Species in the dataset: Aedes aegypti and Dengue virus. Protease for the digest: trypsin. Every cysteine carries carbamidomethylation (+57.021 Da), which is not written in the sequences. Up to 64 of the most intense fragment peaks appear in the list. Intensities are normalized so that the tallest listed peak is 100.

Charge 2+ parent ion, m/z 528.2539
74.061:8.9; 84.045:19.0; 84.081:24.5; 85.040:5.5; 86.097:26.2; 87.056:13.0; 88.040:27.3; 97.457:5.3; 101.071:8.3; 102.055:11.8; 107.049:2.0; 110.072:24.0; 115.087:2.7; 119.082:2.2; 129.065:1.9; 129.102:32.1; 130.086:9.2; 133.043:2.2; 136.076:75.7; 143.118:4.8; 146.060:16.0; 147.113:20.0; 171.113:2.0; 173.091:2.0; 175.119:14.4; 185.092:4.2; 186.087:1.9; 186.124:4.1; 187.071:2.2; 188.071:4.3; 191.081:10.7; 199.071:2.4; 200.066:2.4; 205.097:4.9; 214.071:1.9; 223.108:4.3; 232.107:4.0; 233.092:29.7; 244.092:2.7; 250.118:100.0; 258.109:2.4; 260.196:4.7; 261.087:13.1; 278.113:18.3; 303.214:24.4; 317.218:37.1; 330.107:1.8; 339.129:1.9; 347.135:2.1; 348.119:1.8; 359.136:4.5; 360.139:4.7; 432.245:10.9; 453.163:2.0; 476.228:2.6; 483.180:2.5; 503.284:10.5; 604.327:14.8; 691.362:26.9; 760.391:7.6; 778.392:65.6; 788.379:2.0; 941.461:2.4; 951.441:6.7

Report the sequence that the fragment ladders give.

The uncharged mass of the precursor at m/z 528.2539 (2+) is 1054.493 Da.

The y series is read from the C-terminus and starts from water plus a proton (19.018):
y1 147.113: +128.095 = K
y2 260.196: +113.083 = L/I
y3 317.218: +57.022 = G
y4 432.245: +115.027 = D
y5 503.284: +71.039 = A
y6 604.327: +101.043 = T
y7 691.362: +87.035 = S
y8 778.392: +87.030 = S
y9 941.461: +163.069 = Y
The gap from the last y ion to the whole peptide (MH+) is 114.04, which corresponds to N

The peptide in the match is NYSSTADGLK, at 1054.493 Da by calculation. The steps do not tell L from I, so the letters chosen there are not shown by the ladders.

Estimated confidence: 0.99
Peak annotations: 74.061: immonium T, 84.081: immonium K-NH3, 86.097: immonium L/I, 87.056: a1, 88.040: immonium D, 129.102: y1-H2O, 130.086: y1-NH3, 136.076: immonium Y, 143.118: int(GL-CO), 147.113: y1, 171.113: int(GL), 173.091: int(TA), 187.071: int(AD), 244.092: int(ADG), 250.118: a2, 260.196: y2, 261.087: b2-NH3, 278.113: b2, 317.218: y3, 347.135: b3-H2O, 348.119: b3-NH3, 432.245: y4, 503.284: y5, 604.327: y6, 691.362: y7, 778.392: y8, 941.461: y9